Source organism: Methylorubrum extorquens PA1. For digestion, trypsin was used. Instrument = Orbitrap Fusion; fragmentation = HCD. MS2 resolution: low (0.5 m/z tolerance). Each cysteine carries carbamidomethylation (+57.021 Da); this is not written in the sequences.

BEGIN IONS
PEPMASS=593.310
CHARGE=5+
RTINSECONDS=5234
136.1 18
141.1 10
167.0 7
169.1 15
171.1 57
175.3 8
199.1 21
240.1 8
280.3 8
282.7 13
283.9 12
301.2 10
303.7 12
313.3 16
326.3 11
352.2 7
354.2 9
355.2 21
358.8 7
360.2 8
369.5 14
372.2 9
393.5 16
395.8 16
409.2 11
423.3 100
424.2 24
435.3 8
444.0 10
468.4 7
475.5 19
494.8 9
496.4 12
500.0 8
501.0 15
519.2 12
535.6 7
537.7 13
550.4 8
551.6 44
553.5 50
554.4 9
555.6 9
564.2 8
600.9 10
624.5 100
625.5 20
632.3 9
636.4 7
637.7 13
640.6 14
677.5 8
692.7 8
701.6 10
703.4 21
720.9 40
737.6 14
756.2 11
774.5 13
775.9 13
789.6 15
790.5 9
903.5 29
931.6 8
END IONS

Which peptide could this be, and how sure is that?
1. VVNPADLAHALPPLDPAAYDNALAGSPHR [99%]

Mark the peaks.
Y immonium = 136.1, y1 = 175.3, b3 = 313.3, y7++ = 369.5, y3 = 409.2, y4 = 496.4, b11++ = 551.6, y5 = 553.5, y5 13C = 554.4, y6 = 624.5, y6 13C = 625.5, y12++ = 636.4, y7 = 737.6, y18++ = 931.6

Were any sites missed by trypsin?
Missed cleavages: none.

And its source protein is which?
MaoC family dehydratase (KEC54_21300, A0AAX3WCD1), residues 166 to 194 (not unique: other genes encoding it, 2).